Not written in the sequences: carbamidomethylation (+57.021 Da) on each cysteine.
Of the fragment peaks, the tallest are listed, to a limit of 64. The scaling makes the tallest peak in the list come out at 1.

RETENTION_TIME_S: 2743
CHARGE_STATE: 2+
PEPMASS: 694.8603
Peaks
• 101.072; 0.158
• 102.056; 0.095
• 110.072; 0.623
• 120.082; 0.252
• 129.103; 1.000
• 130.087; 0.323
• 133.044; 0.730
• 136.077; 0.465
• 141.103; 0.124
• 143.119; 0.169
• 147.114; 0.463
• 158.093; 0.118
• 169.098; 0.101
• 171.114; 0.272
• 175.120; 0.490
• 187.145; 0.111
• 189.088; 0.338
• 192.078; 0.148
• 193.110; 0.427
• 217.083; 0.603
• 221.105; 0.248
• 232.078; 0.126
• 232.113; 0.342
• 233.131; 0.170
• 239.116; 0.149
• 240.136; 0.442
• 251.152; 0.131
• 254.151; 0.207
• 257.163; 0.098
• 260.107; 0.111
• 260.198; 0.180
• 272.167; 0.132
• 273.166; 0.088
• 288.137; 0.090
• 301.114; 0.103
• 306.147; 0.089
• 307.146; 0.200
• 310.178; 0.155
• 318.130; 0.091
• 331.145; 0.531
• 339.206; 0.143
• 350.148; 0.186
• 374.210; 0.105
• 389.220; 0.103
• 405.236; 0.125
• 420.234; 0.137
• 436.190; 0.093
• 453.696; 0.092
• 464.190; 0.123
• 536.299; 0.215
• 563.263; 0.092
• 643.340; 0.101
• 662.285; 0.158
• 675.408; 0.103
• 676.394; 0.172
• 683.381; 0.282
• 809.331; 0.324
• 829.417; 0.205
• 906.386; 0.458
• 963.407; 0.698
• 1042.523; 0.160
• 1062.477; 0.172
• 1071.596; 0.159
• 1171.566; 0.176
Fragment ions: 147.114 y1, 310.178 y2, 683.381 y5, 1071.596 y8, 536.299 y8(2+), 217.083 b2, 318.130 b3, 129.103 y1-H2O, 130.087 y1-NH3, 189.088 a2, 374.210 int. PIY, 389.220 int. PYK, 102.056 imm. E, 136.077 imm. Y
Top candidate: SETPYKPIYYK (firm)
Modified residues: none
Molecular formula: C67H97N13O19
Mass error: +2.6 ppm
Intensity explained: 29%
Bonds covered: 5 of 10
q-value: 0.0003
Measured neutral mass: 1387.706 Da
Order not shown by the fragments: S1-E2, P4-K6, P7-Y9

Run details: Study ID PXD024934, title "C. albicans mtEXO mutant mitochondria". Species of origin: Candida albicans. Recorded for this sample: material: isolated mitochondria; extract: FASP trypsin digest. Enzymatic digestion was performed using trypsin. Data were collected with HCD fragmentation on LTQ Orbitrap Elite.